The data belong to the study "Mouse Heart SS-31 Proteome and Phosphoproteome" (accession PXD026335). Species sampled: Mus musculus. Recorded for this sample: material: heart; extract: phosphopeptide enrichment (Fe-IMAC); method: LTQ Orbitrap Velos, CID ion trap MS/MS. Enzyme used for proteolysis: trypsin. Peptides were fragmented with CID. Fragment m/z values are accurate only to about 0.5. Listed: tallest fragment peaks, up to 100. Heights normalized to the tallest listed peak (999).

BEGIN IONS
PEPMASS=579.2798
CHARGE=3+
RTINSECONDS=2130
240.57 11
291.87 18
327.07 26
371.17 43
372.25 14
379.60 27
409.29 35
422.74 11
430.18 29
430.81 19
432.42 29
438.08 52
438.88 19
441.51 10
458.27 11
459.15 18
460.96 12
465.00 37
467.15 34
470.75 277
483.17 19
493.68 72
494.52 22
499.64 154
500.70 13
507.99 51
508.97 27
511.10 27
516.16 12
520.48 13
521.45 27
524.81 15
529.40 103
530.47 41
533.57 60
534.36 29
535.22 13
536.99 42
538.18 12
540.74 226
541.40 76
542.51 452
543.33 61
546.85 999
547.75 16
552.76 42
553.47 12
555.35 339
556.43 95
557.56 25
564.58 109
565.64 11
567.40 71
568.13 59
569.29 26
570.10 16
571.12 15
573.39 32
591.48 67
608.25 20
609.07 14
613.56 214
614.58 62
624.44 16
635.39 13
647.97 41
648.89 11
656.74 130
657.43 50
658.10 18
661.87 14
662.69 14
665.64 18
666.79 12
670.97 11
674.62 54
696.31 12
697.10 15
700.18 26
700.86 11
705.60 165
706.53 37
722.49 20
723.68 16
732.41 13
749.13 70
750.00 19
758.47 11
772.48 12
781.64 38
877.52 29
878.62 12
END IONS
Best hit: (pyro)-QQSPSPIRHS(ph)PSPVR (95%)
Modifications: cyclisation to pyroglutamate on the N-terminus and phosphorylation on S10
Error: -1.6 ppm
Intensity explained: 54%
Source protein: Titin (Ttn, A2ASS6)
Order not fixed by the main ion series: Q1-S3, P4-S5, P6-R8, H9-S10, P11-S12, P13-R15
Fragment assignments:
mz,ion
371.17,y3
555.35,y5
613.56,y10(2+)
705.60,y12(2+)
470.75,y12(3+)
327.07,b3
511.10,b5
877.52,b8
542.51,b10-H3PO4(2+) or y14(3+)
564.58,y10-H3PO4(2+) or y9(2+)
656.74,y11(2+) or y12-H3PO4(2+)
546.85,prec-H3PO4(3+)
372.25,y3 iso1
556.43,y5 iso1
878.62,b8 iso1